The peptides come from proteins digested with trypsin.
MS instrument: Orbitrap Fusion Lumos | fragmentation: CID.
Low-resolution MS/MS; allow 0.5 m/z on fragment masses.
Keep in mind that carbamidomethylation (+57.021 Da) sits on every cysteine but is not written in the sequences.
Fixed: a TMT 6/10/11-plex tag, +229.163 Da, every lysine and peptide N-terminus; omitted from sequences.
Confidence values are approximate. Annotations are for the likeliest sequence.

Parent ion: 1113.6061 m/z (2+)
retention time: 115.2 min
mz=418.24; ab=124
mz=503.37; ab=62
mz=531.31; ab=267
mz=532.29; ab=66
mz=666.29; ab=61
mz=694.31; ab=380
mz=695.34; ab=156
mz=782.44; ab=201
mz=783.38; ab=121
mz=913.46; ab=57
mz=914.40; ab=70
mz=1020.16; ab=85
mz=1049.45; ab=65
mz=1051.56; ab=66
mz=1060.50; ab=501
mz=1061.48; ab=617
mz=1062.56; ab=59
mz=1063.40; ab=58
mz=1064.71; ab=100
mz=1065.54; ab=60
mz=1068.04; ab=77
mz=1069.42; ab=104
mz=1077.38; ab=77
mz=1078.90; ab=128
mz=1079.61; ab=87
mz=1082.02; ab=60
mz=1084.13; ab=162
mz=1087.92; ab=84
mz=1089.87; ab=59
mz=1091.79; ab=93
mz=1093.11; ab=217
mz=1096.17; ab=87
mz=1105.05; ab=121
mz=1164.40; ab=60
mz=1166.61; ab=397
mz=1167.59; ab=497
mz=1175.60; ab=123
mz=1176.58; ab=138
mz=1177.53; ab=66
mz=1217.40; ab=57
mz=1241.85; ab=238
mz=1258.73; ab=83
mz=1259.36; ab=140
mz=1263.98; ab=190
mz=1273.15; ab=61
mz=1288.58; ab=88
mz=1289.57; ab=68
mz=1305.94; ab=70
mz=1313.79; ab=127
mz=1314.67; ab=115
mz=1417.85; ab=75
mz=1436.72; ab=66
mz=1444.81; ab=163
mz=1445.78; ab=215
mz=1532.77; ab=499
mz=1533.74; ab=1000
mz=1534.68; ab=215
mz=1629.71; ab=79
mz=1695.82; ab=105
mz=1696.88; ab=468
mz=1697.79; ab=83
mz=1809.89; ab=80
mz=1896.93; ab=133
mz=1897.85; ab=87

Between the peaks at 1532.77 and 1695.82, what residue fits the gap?
Gap 163.05: tyrosine (Y), residue mass 163.06.

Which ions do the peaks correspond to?
ion	m/z
b2	418.24
a3	503.37
b3	531.31
b3 iso1	532.29
a4	666.29
b4	694.31
b4 iso1	695.34
y7	782.44
y7 iso1	783.38
y8	913.46
b7	1051.56
y9	1060.50
b8	1166.61
y10	1175.60
y11	1288.58
y11 iso1	1289.57
b9	1313.79
b9 iso1	1314.67
y12-H2O	1417.85
b10	1444.81
y13	1532.77
y14	1695.82

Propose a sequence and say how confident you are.
* TSIYPFLDFMPSPQVVR (confidence 99%)